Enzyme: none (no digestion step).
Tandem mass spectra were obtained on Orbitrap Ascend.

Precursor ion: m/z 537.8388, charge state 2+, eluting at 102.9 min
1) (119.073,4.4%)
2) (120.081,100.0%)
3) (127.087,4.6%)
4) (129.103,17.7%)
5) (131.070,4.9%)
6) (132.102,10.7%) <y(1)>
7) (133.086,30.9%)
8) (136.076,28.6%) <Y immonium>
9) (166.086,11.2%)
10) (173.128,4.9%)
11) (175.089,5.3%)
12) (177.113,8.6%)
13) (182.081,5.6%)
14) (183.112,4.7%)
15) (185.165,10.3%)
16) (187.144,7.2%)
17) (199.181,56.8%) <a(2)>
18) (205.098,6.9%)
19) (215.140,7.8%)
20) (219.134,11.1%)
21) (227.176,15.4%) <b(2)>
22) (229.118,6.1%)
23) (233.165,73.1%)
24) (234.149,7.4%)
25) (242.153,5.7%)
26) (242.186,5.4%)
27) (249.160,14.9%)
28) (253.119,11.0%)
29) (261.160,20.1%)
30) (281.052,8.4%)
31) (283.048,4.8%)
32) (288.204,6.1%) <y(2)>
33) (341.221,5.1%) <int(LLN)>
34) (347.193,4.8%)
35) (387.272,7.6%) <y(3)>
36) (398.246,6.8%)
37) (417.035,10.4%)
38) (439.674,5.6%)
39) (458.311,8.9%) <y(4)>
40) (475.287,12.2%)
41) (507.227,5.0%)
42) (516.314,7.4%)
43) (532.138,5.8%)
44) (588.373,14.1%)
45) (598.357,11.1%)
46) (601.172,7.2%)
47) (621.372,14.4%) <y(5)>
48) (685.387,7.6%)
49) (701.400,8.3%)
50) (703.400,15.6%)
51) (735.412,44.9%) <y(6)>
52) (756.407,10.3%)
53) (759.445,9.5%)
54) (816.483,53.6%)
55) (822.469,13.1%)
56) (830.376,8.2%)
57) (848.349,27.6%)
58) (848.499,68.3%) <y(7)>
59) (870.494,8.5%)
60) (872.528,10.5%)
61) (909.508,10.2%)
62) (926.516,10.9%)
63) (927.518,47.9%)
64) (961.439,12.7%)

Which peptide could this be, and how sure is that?
LLLNYAVRL (99%)